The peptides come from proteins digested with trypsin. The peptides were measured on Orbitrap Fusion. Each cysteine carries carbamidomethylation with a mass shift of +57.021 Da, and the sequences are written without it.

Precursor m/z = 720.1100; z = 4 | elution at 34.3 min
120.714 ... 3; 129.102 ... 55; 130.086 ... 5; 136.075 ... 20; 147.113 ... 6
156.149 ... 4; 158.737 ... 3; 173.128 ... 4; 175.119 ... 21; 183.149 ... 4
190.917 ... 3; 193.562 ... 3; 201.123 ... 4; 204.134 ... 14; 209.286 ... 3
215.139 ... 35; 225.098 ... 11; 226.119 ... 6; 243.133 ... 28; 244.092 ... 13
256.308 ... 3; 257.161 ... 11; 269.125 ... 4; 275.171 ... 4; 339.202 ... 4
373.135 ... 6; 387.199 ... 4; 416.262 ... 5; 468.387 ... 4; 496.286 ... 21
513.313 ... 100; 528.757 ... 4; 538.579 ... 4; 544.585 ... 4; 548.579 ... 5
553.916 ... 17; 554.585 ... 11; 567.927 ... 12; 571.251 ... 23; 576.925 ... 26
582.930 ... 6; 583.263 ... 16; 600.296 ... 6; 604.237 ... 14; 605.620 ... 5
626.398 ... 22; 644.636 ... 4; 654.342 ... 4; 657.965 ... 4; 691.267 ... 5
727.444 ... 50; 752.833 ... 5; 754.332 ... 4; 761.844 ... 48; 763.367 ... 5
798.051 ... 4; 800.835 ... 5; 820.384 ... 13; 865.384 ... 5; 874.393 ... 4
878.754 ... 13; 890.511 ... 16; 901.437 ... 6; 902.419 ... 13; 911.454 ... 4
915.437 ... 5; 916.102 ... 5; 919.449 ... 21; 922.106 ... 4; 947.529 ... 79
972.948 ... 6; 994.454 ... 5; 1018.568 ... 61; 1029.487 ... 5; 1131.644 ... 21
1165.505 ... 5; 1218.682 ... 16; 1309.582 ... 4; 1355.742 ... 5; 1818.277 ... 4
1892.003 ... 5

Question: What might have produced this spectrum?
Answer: KNEEVYGVHSTYDHSLAGYTLPLQR
Match probability: 99%

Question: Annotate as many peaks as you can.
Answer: 513.313: y4, 947.529: y8, 1018.568: y9, 727.444: y6, 761.844: b13++, 215.139: int. TL, 626.398: y5, 175.119: y1, 496.286: y4-NH3, 1131.644: y10, 919.449: b8, 136.075: imm(Y), 553.916: b14+++, 583.263: b5-NH3, 890.511: y7, 1218.682: y11, 902.419: b8-NH3, 244.092: int. NE, 820.384: b7, 225.098: int. HS, 257.161: y4++, 373.135: int. NEE, 600.296: b5, 901.437: b8-H2O, 226.119: b2-NH3, 582.930: b15+++, 865.384: b15-NH3++, 994.454: b18++, 416.262: y3, 752.833: b13-H2O++, 763.367: b6, 1355.742: y12, 173.128: int. SL-CO, 201.123: int. SL, 911.454: y16++, 339.202: int. PLQ, 528.757: b9++

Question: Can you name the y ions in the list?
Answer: y1, y3, y4, y5, y6, y7, y8, y9, y10, y11, y12 and y16.

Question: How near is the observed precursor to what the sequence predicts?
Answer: The m/z should be 720.1096 in theory, so the error is +0.5 ppm.

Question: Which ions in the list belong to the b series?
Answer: b5, b6, b7, b8, b9, b13, b14, b15 and b18.